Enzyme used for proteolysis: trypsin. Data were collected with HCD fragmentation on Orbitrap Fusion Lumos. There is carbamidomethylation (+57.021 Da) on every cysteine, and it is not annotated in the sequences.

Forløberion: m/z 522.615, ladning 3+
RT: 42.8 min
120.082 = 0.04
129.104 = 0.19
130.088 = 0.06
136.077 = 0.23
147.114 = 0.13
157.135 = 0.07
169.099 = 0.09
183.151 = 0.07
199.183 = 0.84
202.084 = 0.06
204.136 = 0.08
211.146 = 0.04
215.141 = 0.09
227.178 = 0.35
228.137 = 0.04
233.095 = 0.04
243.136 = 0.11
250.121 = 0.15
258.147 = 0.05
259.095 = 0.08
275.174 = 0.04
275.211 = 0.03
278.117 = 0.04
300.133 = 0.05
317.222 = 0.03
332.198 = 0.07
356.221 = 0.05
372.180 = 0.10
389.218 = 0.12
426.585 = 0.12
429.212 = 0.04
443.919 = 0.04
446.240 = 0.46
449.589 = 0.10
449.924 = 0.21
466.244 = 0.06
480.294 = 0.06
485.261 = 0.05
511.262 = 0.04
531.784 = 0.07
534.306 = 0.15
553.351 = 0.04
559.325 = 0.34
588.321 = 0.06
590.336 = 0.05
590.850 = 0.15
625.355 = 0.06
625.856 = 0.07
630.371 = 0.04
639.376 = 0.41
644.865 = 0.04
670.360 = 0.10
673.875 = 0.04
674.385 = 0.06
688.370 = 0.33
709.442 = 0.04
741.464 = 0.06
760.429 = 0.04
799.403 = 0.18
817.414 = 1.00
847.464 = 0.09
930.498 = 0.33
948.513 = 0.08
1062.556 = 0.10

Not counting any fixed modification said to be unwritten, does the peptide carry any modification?
None.

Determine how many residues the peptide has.
It has 13 residues.

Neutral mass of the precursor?
By the relation M = (m/z − 1.00728) × 3, M is 1564.823 Da.

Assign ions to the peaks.
147.114 [y1]; 275.211 [y2]; 760.429 [y6]; 847.464 [y7]; 948.513 [y8]; 1062.556 [y9]; 531.784 [y9^2+]; 588.321 [y10^2+]; 644.865 [y11^2+]; 278.117 [b2]; 129.104 [y1-H2O]; 130.088 [y1-NH3]; 930.498 [y8-H2O]; 466.244 [y8-NH3^2+]; 250.121 [a2]; 136.077 [imm. Y]

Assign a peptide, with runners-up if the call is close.
#1 NYLLNTSEEQVKK	99%